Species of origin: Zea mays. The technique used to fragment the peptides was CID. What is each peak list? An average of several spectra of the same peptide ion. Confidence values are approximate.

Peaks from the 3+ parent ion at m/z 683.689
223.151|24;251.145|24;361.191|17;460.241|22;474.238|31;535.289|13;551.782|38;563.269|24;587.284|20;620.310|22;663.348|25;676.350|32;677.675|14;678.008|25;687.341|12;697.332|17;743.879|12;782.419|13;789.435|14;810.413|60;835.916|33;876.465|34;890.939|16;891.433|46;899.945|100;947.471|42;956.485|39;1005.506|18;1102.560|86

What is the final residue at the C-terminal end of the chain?
Arginine, written R.

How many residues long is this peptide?
Length: 18 residues.

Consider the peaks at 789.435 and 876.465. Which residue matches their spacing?
Observed 87.030, residue mass 87.032, matched to serine (S).

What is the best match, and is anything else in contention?
HIQGVQFHPESIITTEGR
P(correct): 99%
Next best: n/a

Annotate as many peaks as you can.
y5	563.269
y6	676.350
y7	789.435
y8	876.465
y9	1005.506
y10	1102.560
y10^2	551.782
y11^2	620.310
y15^2	835.916
y16^2	899.945
y17^2	956.485
b2	251.145
b5	535.289
b6	663.348
b7	810.413
b8	947.471
b8^2	474.238
b10^2	587.284
b12^2	687.341
b13^2	743.879
y16-H2O^2	890.939
y16-NH3^2	891.433
a2	223.151
a7	782.419
prec-H2O^3	677.675
prec-NH3^3	678.008

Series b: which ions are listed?
b2, b5, b6, b7, b8, b10, b12 and b13.